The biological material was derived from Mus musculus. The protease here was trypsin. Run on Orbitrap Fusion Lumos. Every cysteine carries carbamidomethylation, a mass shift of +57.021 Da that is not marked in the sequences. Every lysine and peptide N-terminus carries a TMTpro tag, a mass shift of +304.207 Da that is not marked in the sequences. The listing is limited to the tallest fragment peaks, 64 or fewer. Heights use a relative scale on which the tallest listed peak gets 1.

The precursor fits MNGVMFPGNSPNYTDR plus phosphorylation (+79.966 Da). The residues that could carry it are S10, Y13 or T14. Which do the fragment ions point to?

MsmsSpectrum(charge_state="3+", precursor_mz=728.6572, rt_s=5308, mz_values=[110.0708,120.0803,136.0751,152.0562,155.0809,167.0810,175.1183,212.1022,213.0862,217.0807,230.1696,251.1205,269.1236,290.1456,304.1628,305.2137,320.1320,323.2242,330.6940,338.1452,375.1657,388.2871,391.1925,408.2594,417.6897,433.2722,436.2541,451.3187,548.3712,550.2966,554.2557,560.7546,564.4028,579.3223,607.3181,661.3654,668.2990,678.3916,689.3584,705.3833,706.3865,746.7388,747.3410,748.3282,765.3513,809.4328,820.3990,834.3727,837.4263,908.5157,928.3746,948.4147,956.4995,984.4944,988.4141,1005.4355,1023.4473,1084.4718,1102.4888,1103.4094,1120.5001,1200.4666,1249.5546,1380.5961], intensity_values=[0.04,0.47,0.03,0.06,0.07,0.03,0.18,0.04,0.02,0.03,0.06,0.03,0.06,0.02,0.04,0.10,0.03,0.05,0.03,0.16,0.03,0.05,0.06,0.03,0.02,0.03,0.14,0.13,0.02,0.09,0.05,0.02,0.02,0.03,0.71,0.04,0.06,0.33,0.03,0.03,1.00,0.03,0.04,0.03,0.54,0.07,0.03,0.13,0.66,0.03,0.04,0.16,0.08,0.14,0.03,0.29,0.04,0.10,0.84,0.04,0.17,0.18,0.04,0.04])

The ions y4 at 554.2557, y5 at 668.2990 and y6 at 765.3513 fit S10 and not Y13. The observation of y3 at 391.1925, y5 at 668.2990 and y6 at 765.3513 is consistent with S10 and inconsistent with T14. The answer is S10, corresponding to MNGVMFPGNS(+79.97)PNYTDR.

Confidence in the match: 0.99
Annotation:
ion	m/z
y1	175.1183
y2	290.1456
y3	391.1925
y4	554.2557
y5	668.2990
y6	765.3513
y9	1103.4094
y10	1200.4666
b1	436.2541
b2	550.2966
b3	607.3181
b4	706.3865
b5	837.4263
b6	984.4944
y6-H2O	747.3410
y6-NH3	748.3282
y7-H3PO4	834.3727
y7-H3PO4++	417.6897
y8-H3PO4	948.4147
y9-H3PO4	1005.4355
y10-H3PO4	1102.4888
y11-H3PO4	1249.5546
y12-H3PO4	1380.5961
b4-NH3	689.3584
b5-NH3	820.3990
a1	408.2594
a3	579.3223
a4	678.3916
a5	809.4328
a6	956.4995
PG internal	155.0809
PN internal	212.1022
TD internal	217.0807
PGN internal	269.1236
PNY internal	375.1657
immonium F	120.0803
immonium Y	136.0751
tag ion	305.2137